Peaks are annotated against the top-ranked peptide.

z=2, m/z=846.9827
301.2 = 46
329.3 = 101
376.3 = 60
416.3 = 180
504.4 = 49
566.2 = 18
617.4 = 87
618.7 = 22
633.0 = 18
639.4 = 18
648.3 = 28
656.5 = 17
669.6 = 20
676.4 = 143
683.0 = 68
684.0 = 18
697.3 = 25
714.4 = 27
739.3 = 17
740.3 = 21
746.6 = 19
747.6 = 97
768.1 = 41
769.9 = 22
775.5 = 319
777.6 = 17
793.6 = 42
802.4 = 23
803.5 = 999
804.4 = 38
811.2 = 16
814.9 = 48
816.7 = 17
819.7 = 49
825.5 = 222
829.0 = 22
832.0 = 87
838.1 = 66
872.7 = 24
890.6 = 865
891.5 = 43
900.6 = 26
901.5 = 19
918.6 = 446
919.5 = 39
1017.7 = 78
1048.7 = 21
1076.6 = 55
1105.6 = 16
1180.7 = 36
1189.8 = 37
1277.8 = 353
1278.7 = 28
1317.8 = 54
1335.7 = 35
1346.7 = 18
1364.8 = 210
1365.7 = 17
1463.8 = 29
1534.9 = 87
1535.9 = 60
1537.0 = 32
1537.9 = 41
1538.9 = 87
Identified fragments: 376.3 is y1; 504.4 is y2; 617.4 is y3; 746.6 is y4; 803.5 is y5; 918.6 is y6; 1017.7 is y7; 1180.7 is y8; 1277.8 is y9; 1364.8 is y10; 683.0 is y10 2+; 329.3 is b1; 416.3 is b2; 676.4 is b4; 775.5 is b5; 890.6 is b6; 1076.6 is b8; 1189.8 is b9; 1317.8 is b10; 900.6 is y6-H2O; 872.7 is b6-H2O; 301.2 is a1; 747.6 is a5; 1048.7 is a8; 838.1 is prec-H2O 2+; 804.4 is y5 13C; 891.5 is b6 13C; 919.5 is y6 13C; 1278.7 is y9 13C; 1365.7 is y10 13C
Leading candidate: [TMT6plex]-VSPYVN[Deamidated]GEIQK[TMT6plex] (0.99)
Chemical formula: C71[13C]8H127N15[15N]2O23 | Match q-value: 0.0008 | Order not shown by the fragments: none

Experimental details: Origin (species): Homo sapiens. Experimental condition: run type: fraction series; strain: Jurkat; material: cells; health: T-cell acute lymphoblastic leukemia cell line; time: 4 hours; tmt channels: vehicle (DMSO) x3, ALV1 1 µM, ALV2 1 µM; fraction: 15. Protease used: trypsin. How were the spectra acquired? On Orbitrap Fusion Lumos, using CID. Fragments were measured at unit resolution, so match them within 0.5 m/z.